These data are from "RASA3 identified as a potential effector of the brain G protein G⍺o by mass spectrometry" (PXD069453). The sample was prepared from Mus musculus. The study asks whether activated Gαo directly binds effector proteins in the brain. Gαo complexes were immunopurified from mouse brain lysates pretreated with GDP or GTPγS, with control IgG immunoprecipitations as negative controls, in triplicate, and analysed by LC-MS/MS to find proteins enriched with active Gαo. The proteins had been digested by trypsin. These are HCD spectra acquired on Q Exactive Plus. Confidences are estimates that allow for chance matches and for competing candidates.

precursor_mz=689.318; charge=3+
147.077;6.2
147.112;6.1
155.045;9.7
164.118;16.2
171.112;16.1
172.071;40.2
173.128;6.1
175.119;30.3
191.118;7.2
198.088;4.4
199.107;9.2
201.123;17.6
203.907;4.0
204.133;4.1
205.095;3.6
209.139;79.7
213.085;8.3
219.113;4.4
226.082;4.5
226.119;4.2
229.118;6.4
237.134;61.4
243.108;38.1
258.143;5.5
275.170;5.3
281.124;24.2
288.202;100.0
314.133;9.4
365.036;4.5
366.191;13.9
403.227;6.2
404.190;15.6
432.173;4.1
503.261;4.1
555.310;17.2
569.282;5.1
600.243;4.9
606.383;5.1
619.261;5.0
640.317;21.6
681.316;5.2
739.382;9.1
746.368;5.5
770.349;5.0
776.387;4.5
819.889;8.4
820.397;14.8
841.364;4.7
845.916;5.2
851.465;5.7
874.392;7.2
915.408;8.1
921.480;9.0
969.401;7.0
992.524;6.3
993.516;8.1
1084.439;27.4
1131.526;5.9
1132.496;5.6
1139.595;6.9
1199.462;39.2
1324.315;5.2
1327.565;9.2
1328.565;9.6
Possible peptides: {"HVFGQAVKN(deam)DQC(cam)YDDIR": 0.99}
PTMs: deamidation on N9 and carbamidomethylation on C12 | Monoisotopic mass: 2064.9323 Da | Explained intensity: 58% | Bonds covered: 12 of 16 | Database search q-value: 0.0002 | Taxon: Mus musculus | Order not fixed by the main ion series: H1-V2, F3-Q5, Y13-D14
Peak annotations: 171.112 (int AV), 175.119 (y1), 201.123 (int DI-CO), 205.095 (int FG), 209.139 (a2), 229.118 (int DI), 237.134 (b2), 288.202 (y2), 366.191 (b3-H2O), 403.227 (y3), 404.190 (int FGQA), 569.282 (b5), 600.243 (y9 2+), 640.317 (b6), 681.316 (y5), 739.382 (b7), 841.364 (y6), 915.408 (y15 2+), 969.401 (y7), 1084.439 (y8), 1199.462 (y9), 1327.565 (y10), 1328.565 (y10 iso1)